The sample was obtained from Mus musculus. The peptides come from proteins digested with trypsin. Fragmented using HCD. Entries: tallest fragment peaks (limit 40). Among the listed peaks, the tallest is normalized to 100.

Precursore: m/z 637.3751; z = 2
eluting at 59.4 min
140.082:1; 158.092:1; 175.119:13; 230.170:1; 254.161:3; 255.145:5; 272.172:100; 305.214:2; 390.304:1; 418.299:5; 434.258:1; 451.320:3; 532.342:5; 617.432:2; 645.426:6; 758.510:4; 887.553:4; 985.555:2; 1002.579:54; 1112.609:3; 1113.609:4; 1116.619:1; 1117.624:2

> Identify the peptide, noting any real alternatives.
{"(tmtpro)-LNILEDPR": "99%"}

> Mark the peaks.
158.092 [y1-17], 175.119 [y1], 254.161 [y2-18], 255.145 [y2-17], 272.172 [y2], 305.214 [intact tag], 390.304 [a1], 418.299 [b1], 532.342 [b2], 617.432 [a3], 645.426 [b3], 758.510 [b4], 887.553 [b5], 985.555 [b6-17], 1002.579 [b6]